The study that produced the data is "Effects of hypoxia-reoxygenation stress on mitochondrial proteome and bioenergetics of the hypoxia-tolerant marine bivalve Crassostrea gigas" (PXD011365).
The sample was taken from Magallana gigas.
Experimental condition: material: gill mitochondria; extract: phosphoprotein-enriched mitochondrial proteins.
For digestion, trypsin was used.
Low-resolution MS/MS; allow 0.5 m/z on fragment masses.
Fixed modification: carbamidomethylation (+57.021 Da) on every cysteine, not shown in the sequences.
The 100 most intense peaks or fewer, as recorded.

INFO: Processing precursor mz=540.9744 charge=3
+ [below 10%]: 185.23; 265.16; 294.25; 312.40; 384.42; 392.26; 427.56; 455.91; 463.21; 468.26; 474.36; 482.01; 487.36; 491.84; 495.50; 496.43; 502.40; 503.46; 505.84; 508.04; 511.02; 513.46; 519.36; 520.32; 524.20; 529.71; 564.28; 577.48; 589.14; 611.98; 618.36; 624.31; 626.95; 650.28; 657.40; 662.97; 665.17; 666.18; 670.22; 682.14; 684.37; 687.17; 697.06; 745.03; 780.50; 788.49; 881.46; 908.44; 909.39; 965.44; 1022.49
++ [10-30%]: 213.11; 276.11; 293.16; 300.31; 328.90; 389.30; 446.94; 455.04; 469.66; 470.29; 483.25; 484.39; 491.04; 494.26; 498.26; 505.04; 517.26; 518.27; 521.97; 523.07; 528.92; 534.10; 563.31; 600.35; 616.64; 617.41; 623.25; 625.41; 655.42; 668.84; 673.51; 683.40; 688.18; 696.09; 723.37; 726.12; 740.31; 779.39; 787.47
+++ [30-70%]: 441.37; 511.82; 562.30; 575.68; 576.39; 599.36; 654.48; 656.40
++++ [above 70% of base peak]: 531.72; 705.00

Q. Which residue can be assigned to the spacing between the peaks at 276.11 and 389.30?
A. Gap: 113.19 | Match: leucine or isoleucine (L/I) | Residue mass: 113.08

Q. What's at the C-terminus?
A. Arginine, written R.

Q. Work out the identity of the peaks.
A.
y2 +TR 276.11
y3 +I 389.30
y4 +I 502.40
y5 +P 599.36
y5++ 300.31
y6 +G 656.40
y6++ 328.90
y8 +PQ 881.46
y8++ 441.37
y9++ +G 469.66
y11++ +NA 562.30
y12++ +E 626.95
y14++ +VG 705.00
b2 +VI 213.11
b3 +V 312.40
b5 +GE 498.26
b7 +NA 683.40
b8 +G 740.31
b10 +PQ 965.44
b10++ 483.25
b11 +G 1022.49
b11++ 511.82
b14++ +PII 673.51
a2 or b4++ 185.23
y5 M+1 600.35
y6 M+1 657.40
b7 M+1 684.37

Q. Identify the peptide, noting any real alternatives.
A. VIVGENAGPQGPIITR
Reliability: confident

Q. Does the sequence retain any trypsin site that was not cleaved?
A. Zero.

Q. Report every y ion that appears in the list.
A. y2, y3, y4, y5, y6, y8, y9, y11, y12 and y14.